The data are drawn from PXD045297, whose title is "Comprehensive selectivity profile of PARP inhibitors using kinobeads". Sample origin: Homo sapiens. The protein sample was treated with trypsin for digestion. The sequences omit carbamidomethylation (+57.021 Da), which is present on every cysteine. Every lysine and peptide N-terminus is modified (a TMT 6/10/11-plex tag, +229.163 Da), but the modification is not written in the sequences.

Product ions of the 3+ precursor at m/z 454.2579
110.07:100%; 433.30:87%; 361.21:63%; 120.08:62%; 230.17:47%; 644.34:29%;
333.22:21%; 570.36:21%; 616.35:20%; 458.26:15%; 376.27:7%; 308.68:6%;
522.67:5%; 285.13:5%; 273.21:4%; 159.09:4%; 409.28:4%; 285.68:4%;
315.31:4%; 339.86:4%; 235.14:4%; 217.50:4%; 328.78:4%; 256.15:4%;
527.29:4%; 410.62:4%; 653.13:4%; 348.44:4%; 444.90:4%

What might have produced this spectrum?
MPWFHGK, good, 95%

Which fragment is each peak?
110.07,immonium H
120.08,immonium F
159.09,immonium W
230.17,tag ion
285.13,internal-FH
285.68,y3++
333.22,a1
361.21,b1
376.27,y1
433.30,y2
458.26,b2
570.36,y3
616.35,a3
644.34,b3

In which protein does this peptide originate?
Megakaryocyte-associated tyrosine-protein kinase (MATK, P42679), residues 120 to 126 (other genes whose proteins hold it: 2).

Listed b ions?
b1, b2 and b3.

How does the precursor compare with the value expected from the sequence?
theoretical_mz=454.2582; error=-0.6 ppm.

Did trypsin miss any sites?
None were missed.